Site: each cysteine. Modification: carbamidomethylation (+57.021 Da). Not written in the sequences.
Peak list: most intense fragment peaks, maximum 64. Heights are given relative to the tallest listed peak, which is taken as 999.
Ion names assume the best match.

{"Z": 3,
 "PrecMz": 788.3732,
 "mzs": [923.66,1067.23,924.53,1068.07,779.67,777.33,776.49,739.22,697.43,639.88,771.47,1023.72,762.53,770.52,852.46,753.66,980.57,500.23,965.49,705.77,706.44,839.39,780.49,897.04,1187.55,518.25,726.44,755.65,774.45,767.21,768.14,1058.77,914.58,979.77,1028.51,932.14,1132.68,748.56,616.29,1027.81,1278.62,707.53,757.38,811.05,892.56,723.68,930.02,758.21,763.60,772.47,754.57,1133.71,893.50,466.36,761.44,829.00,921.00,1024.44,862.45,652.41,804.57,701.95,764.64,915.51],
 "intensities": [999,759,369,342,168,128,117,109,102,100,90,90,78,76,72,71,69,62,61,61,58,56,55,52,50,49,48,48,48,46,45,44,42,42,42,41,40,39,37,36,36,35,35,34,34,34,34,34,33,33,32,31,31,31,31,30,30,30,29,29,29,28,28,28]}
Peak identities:
mz,ion
697.43,y12++
923.66,y16++
1023.72,y18++ +SL
1067.23,y19++ +S
1132.68,y20++ +M
518.25,b5
829.00,b15++
930.02,b17++ +SD
500.23,b5-H2O
839.39,b8-H2O
Putative IDs: {"VMSSLPELINHYSGQSDGLCR": "confident"}
Modified residues: only the fixed ones | Chemical formula: C99H159N29O34S2 | Calculated mass: 2362.1046 Da | Explained intensity: 40% | Neutral mass: 2362.098 Da

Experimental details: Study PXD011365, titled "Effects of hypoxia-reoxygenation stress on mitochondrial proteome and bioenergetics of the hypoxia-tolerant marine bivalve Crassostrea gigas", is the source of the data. Sample organism: Magallana gigas. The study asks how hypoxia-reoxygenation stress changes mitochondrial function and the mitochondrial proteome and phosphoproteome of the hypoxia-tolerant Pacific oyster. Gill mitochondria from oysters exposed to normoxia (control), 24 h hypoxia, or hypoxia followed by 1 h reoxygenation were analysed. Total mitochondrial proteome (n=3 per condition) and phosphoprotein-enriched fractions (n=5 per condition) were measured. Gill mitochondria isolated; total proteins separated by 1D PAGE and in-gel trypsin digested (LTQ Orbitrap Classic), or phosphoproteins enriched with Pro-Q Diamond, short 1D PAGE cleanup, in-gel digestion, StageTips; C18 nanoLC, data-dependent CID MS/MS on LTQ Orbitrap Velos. Experimental condition: material: gill mitochondria; extract: phosphoprotein-enriched mitochondrial proteins. The peptides come from proteins digested with trypsin. Expect fragment mass errors of up to 0.5 m/z.